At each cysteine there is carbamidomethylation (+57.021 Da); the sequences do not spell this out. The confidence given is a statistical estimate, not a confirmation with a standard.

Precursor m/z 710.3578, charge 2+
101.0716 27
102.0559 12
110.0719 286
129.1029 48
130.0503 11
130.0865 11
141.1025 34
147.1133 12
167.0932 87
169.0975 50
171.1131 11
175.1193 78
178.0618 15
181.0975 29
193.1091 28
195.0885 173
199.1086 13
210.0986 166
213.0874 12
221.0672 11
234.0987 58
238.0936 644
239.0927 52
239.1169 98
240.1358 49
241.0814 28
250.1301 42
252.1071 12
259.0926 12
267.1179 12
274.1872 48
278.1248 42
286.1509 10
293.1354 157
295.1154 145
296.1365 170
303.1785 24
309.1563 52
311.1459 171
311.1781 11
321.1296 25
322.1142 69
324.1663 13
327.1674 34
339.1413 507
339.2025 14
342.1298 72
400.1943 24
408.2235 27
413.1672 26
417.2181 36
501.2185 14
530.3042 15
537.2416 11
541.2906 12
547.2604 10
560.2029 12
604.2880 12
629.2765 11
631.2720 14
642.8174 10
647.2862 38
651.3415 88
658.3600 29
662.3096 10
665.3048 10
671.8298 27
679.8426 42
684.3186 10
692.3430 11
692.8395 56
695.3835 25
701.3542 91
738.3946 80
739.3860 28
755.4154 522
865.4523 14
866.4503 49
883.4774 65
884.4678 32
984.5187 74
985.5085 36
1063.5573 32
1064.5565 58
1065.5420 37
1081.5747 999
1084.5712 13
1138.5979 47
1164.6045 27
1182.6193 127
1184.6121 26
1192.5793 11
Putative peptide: (+43.01)-GHTPTQPGALNQR
Posterior probability: 0.99
Calculated monoisotopic mass: 1418.7015 Da; Mass error: -0.3 ppm; Matched intensity: 67%; Cleavages seen: 10 of 12; From protein: Basement membrane-specific heparan sulfate proteoglycan core protein (HSPG2, P98160); Protein positions: 648-660
Labelled peaks:
mz,ion
1081.5747,y_10+
238.0936,b_2+
755.4154,y_7+
339.1413,b_3+
110.0719,imm. H
311.1459,a_3+
210.0986,a_2+
1182.6193,y_11+
701.3542,precursor-H2O++
651.3415,y_12-H2O++
738.3946,y_7-NH3+
175.1193,y_1+
984.5187,y_9+
883.4774,y_8+
1064.5565,y_10-NH3+
309.1563,internal PTQ-H2O
866.4503,y_8-NH3+
647.2862,b_6-H2O+
417.2181,y_3+
327.1674,internal PTQ
1063.5573,y_10-H2O+
658.3600,y_6+
181.0975,internal TP-H2O
1164.6045,y_11-H2O+
101.0716,imm. Q
321.1296,b_3-H2O+
303.1785,y_2+
400.1943,y_3-NH3+
530.3042,y_4+
339.2025,internal PGAL
199.1086,internal TP
541.2906,y_10++
537.2416,b_5+
171.1131,internal TP-CO
665.3048,b_6+
286.1509,y_2-NH3+

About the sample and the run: Organism of origin: Homo sapiens. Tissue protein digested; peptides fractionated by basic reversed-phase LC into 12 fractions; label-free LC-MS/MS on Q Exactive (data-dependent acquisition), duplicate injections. Recorded for this sample: material: lung tissue; clinical group: adjacent non-tumor lung; method: label-free LC-MS/MS, Q Exactive, basic reversed-phase fractionation; fraction: bRPLC fraction 03. Digest: trypsin. The method of fragmentation was HCD.